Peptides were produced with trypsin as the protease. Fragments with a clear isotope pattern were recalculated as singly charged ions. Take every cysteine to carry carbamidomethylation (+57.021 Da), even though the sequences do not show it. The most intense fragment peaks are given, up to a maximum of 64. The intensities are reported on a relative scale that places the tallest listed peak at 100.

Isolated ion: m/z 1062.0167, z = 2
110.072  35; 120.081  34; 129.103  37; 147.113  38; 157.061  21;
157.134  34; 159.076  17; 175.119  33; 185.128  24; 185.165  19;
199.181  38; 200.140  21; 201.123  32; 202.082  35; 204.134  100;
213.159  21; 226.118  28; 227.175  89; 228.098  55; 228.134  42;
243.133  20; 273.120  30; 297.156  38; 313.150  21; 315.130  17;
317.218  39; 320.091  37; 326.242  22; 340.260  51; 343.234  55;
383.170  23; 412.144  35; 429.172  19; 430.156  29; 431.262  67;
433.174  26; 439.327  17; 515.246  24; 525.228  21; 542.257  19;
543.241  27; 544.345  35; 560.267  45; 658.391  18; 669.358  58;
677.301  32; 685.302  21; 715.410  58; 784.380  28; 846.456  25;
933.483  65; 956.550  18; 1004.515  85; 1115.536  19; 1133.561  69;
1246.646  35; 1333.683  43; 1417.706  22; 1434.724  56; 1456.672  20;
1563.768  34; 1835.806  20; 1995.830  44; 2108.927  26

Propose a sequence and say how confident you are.
SSASNLETSLEASMGNLNIGK
Reliability: high

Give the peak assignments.
147.113 [y1]; 204.134 [y2]; 317.218 [y3]; 431.262 [y4]; 544.345 [y5]; 658.391 [y6]; 715.410 [y7]; 846.456 [y8]; 933.483 [y9]; 1004.515 [y10]; 1133.561 [y11]; 1246.646 [y12]; 1333.683 [y13]; 1434.724 [y14]; 1563.768 [y15]; 560.267 [b6]; 129.103 [y1-H2O]; 1417.706 [y14-NH3]; 157.061 [b2-H2O]; 228.098 [b3-H2O]; 315.130 [b4-H2O]; 429.172 [b5-H2O]; 430.156 [b5-NH3]; 542.257 [b6-H2O]; 543.241 [b6-NH3]; 159.076 [SA internal]; 200.140 [NL-CO internal]; 201.123 [SL internal]; 202.082 [SN internal]; 228.134 [NL internal]; 243.133 [LE internal]; 273.120 [ASN internal]